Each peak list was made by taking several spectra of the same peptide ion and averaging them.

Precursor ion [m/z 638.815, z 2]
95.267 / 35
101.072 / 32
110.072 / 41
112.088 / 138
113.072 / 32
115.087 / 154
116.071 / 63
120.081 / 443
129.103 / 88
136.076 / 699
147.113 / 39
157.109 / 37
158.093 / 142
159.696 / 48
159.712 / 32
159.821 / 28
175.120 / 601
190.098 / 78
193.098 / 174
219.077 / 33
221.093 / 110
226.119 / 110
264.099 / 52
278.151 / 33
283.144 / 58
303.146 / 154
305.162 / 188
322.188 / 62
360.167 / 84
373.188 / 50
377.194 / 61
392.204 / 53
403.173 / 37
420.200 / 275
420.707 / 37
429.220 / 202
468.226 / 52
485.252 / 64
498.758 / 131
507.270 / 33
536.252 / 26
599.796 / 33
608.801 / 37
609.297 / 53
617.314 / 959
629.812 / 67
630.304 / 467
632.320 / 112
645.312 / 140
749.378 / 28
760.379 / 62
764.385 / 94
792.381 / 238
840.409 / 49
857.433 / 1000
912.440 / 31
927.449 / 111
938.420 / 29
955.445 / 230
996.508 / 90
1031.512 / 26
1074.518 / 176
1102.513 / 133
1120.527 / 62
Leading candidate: GYR[+43.0058]PQFYFR
Assignment confidence: 99%
Modified residues: carbamylation on R3; Formula: C61H81N17O14; Theoretical neutral mass: 1275.6149 Da; Matched intensity: 82%; Backbone bonds with an ion: 7 of 8; Residues the ladder does not order: G1-Y2
Explained peaks:
95.267 / 35 [?]
101.072 / 32 [imm. Q]
110.072 / 41 [?]
112.088 / 138 [imm. R-17]
113.072 / 32 [?]
115.087 / 154 [?]
116.071 / 63 [?]
120.081 / 443 [imm. F]
129.103 / 88 [?]
136.076 / 699 [imm. Y]
147.113 / 39 [?]
157.109 / 37 [y1-18]
158.093 / 142 [y1-17]
159.696 / 48 [?]
159.712 / 32 [?]
159.821 / 28 [?]
175.120 / 601 [y1]
190.098 / 78 [?]
193.098 / 174 [a2]
219.077 / 33 [?]
221.093 / 110 [b2]
226.119 / 110 [int. PQ]
264.099 / 52 [?]
278.151 / 33 [?]
283.144 / 58 [?]
303.146 / 154 [?]
305.162 / 188 [y2-17]
322.188 / 62 [y2]
360.167 / 84 [?]
373.188 / 50 [int. PQF]
377.194 / 61 [?]
392.204 / 53 [a3]
403.173 / 37 [b3-17]
420.200 / 275 [b3]
420.707 / 37 [y6-17(2+)]
429.220 / 202 [y6(2+)]
468.226 / 52 [y3-17]
485.252 / 64 [y3]
498.758 / 131 [?]
507.270 / 33 [?]
536.252 / 26 [int. PQFY]
599.796 / 33 [?]
608.801 / 37 [?]
609.297 / 53 [?]
617.314 / 959 [a5]
629.812 / 67 [parent-18(2+)]
630.304 / 467 [parent-17(2+)]
632.320 / 112 [y4]
645.312 / 140 [b5]
749.378 / 28 [?]
760.379 / 62 [y5]
764.385 / 94 [a6]
792.381 / 238 [b6]
840.409 / 49 [y6-17]
857.433 / 1000 [y6]
912.440 / 31 [?]
927.449 / 111 [a7]
938.420 / 29 [b7-17]
955.445 / 230 [b7]
996.508 / 90 [?]
1031.512 / 26 [?]
1074.518 / 176 [a8]
1102.513 / 133 [b8]
1120.527 / 62 [?]

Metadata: Sample source (organism): Escherichia coli. Peptides were fragmented with HCD.